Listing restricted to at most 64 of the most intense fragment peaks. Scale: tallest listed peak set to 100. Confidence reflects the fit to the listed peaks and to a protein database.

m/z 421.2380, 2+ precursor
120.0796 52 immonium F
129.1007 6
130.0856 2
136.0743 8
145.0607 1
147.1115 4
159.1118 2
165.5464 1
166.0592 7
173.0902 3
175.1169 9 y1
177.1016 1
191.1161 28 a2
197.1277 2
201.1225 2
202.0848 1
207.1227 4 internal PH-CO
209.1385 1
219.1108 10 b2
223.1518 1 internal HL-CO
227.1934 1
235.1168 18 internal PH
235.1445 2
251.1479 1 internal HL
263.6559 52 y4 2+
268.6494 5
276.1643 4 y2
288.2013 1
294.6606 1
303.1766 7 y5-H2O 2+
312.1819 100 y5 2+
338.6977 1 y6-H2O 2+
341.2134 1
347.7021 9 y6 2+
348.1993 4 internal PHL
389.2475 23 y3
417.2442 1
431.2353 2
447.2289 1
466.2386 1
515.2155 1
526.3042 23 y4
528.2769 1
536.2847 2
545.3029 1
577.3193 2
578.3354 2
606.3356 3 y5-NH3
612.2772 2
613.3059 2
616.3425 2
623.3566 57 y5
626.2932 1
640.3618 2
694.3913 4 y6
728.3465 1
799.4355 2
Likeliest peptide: FAPHLTR
Assignment confidence: 0.99
Monoisotopic mass: 840.4606 Da
Bond coverage: 6 of 6
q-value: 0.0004
Precursor neutral mass: 840.461 Da
Residues whose order the peaks leave open: none

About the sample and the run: Enzyme: trypsin. Instrument: Orbitrap Exploris 480, HCD.